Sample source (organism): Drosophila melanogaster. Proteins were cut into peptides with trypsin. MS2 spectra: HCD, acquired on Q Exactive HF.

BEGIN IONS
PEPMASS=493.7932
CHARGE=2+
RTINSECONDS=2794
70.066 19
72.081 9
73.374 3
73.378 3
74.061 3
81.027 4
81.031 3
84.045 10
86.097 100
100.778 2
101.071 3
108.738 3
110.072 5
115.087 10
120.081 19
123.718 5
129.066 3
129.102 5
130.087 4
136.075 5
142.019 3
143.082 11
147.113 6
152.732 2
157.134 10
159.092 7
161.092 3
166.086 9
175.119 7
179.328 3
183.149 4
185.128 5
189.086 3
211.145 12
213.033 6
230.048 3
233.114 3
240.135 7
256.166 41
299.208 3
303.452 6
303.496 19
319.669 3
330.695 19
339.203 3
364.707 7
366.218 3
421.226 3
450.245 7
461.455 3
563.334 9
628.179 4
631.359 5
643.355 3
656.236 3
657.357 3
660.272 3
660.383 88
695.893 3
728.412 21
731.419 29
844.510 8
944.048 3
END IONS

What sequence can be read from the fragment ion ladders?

The uncharged mass of the precursor at m/z 493.7932 (2+) is 985.572 Da.

y ladder, read from the C-terminal end, beginning with water plus a proton (19.018):
y1 175.119: +156.101 = R
y3 450.245: +275.126 = a gap, perhaps F + Q, or K + M(+15.99)
y4 563.334: +113.089 = L/I
y5 660.383: +97.049 = P
y6 731.419: +71.036 = A
y7 844.510: +113.091 = L/I
From the end of the y ladder to the whole peptide (MH+): 142.07 = a gap consistent with A + A

b series | from N-terminus | start H+ (1.007):
b2 143.082: +142.075 = a gap consistent with A + A
b3 256.166: +113.084 = L/I

Partial sequence: <gap 142.075>LAPL<gap 275.126>R. Leu and Ile weigh the same, so both are written L.

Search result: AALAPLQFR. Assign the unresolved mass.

AA weighs 142.074, for the gap of 142.075.
QF weighs 275.127, for the gap of 275.126.
The peptide's calculated mass is 985.571 Da.

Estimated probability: 0.99
Labelled peaks: {"70.066": "immonium P", "84.045": "immonium Q-17", "86.097": "immonium L/I", "101.071": "immonium Q", "115.087": "a2", "120.081": "immonium F", "143.082": "b2", "157.134": "internal-AL-28", "175.119": "y1", "183.149": "internal-PL-28", "185.128": "internal-AL", "211.145": "internal-PL", "256.166": "b3", "330.695": "y5^2+", "339.203": "internal-PLQ", "366.218": "y6^2+", "450.245": "y3", "563.334": "y4", "643.355": "y5-17", "660.383": "y5", "731.419": "y6", "844.510": "y7"}